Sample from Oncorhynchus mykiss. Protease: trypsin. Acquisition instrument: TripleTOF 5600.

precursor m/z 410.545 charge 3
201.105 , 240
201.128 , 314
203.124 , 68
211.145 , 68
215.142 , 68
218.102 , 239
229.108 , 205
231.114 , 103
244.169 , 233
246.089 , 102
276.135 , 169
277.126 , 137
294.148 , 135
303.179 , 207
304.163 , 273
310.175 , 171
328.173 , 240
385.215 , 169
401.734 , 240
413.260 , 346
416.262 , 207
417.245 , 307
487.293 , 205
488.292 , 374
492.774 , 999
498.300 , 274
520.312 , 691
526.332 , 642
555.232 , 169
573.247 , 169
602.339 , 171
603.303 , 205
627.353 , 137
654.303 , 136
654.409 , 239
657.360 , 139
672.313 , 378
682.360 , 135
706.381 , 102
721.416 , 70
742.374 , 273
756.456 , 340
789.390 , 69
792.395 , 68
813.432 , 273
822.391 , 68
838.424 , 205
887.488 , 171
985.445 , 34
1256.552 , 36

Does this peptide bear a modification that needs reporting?
No reportable modification.

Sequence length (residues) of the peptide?
Its length is 10 residues.

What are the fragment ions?
- 310.175: y2
- 520.312: y4
- 657.360: y5
- 887.488: y7
- 492.774: y8^2
- 246.089: b2
- 573.247: b5
- 555.232: b5-18

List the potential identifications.
NMPMVHPLYK [very strong]

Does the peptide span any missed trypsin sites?
Zero.

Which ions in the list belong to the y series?
y2, y4, y5, y7 and y8.

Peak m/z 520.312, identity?
The peak at m/z 520.312 is y4: the last 4 residues (PLYK), charge 1+.

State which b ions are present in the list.
b2 and b5.